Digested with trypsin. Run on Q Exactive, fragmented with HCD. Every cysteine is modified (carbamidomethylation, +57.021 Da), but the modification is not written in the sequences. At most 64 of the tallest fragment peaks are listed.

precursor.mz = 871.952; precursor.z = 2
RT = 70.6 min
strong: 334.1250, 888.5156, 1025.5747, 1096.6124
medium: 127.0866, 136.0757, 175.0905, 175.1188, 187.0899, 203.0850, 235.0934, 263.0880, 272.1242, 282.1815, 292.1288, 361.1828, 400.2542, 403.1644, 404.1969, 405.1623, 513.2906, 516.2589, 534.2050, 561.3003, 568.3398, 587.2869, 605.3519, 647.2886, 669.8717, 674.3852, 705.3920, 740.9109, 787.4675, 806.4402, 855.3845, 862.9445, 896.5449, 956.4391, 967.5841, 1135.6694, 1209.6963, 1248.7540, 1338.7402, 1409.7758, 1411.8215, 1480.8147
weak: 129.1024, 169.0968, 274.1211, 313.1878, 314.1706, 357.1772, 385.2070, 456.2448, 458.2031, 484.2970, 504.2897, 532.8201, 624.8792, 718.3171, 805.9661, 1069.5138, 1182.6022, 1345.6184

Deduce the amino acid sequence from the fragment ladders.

The precursor's neutral mass is 1741.889 Da, given m/z 871.952 and charge 2+.

y ladder (C-terminus first), start = water + proton (19.018):
y1 175.1188: +156.1010 = R
y(n) 361.1828: +186.0640 = perhaps W, or A + D, or E + G (order unknown)
y(n) 561.3003: +200.1175 = perhaps L/I + S, or T + V (order unknown)
y(n) 674.3852: +113.0849 = L/I
y(n) 787.4675: +113.0823 = L/I
y(n) 888.5156: +101.0481 = T
y(n) 1025.5747: +137.0591 = H
y(n) 1096.6124: +71.0377 = A
y(n) 1209.6963: +113.0839 = L/I
y(n) 1338.7402: +129.0439 = E
y(n) 1409.7758: +71.0356 = A
y(n) 1480.8147: +71.0389 = A
Step from the last y ion to MH+: 262.08 = perhaps D + F, or D + M(+15.99), or M + M (order unknown)

b ladder, read from the N-terminal end, beginning with a proton (1.007):
b2 263.0880: +262.0807 = perhaps D + F, or D + M(+15.99), or M + M (order unknown)
b3 334.1250: +71.0370 = A
b4 405.1623: +71.0373 = A
b5 534.2050: +129.0427 = E
b6 647.2886: +113.0836 = L/I
b8 855.3845: +208.0959 = perhaps A + H (order unknown)
b9 956.4391: +101.0546 = T
b10 1069.5138: +113.0747 = L/I
b11 1182.6022: +113.0884 = L/I

From these steps alone: [gap 262.0807]AAELAHTLL[gap 200.1175][gap 186.0640]R. Read L as L or I.

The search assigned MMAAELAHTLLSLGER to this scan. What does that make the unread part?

262.0807: MM, 262.081 by calculation
200.1175: SL, 200.116 by calculation
186.0640: GE, 186.064 by calculation
The whole peptide comes to 1741.886 Da, against 1741.889 measured.

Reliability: 0.99
Interpreted peaks: y9 = 1025.5747; y10 = 1096.6124; y8 = 888.5156; b3 = 334.1250; parent-H2O^2+ = 862.9445; y11 = 1209.6963; y14^2+ = 740.9109; b2 = 263.0880; y7 = 787.4675; y5 = 561.3003; b5 = 534.2050; y12 = 1338.7402; a2 = 235.0934; y6 = 674.3852; y13^2+ = 705.3920; int. MA = 203.0850; y1 = 175.1188; int. MA-CO = 175.0905; b4 = 405.1623; y14 = 1480.8147; b6 = 647.2886; int. MAAE = 403.1644; y13 = 1409.7758; y9^2+ = 513.2906; y3 = 361.1828; b8 = 855.3845; y11^2+ = 605.3519; b9 = 956.4391; int. AAE = 272.1242; y12^2+ = 669.8717; int. AEL = 314.1706; b11 = 1182.6022; int. MAA = 274.1211; int. AAEL = 385.2070; b10 = 1069.5138; y9-H2O^2+ = 504.2897